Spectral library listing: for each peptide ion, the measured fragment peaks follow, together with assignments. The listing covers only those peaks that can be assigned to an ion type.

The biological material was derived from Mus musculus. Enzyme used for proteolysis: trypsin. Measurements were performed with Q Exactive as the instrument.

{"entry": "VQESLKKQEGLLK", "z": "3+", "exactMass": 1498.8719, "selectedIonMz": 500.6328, "mz_array": [129.10,130.09,147.11,200.14,211.11,228.13,260.20,385.26,430.30,572.36,627.88,636.88,687.40,691.90,692.40,700.91,815.50], "intensity_array": [999,332,492,83,135,245,171,108,79,106,92,155,90,74,329,82,148], "assignment": ["y1-H2O","y1-NH3","y1","a2","b2-NH3","b2","y2","int. KKQ","y4","y10 2+","y11-H2O 2+","y11 2+","y6","y12-H2O 2+","y12-NH3 2+","y12 2+","y7"]}
Conf.: 99%

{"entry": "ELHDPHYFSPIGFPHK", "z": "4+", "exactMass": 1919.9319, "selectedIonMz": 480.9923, "mz_array": [136.08,147.11,191.12,207.13,215.14,235.12,253.09,266.16,284.17,356.17,362.18,363.22,365.17,380.19,381.23,398.18,437.69,439.21,446.70,477.21,495.22,511.23,511.73,520.24,554.75,563.75,585.32,632.28,711.32,729.33], "intensity_array": [419,85,77,230,218,999,413,157,295,158,171,153,177,97,957,79,152,121,228,465,389,76,85,174,466,276,655,256,125,118], "assignment": ["Y immonium","y1","y3 2+","int. PH-CO","a2","int. PH","int. HD","y2-H2O","y2","b6-H2O 2+","b3-H2O","y3-H2O","b6 2+","b3","y3","int. PHY","b7-H2O 2+","int. GFPH","b7 2+","b4-H2O","b4","b8-H2O 2+","b8-H2O 2+ M+1","b8 2+","b9-H2O 2+","b9 2+","y5","int. PHYFS","b6-H2O","b6"]}
Conf.: 99%

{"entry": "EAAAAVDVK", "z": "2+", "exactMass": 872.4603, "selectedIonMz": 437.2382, "mz_array": [72.08,84.05,84.08,102.06,115.09,129.10,130.09,143.08,143.12,147.11,171.11,173.09,183.08,201.09,214.12,246.18,254.11,286.14,325.15,357.18,361.21,396.19,460.28,531.32,602.35,673.39], "intensity_array": [919,293,561,422,674,820,363,589,237,839,157,681,389,306,201,999,510,438,380,178,364,116,332,783,487,286], "assignment": ["V immonium","E-H2O immonium","K-NH3 immonium","a1","int. AA-CO","y1-H2O","y1-NH3","int. AA","int. AV-CO","y1","int. AV","a2","b2-H2O","b2","int. AAA","y2","b3-H2O","int. AVD","b4-H2O","int. AAVD","y3","b5-H2O","y4","y5","y6","y7"]}
Conf.: 99%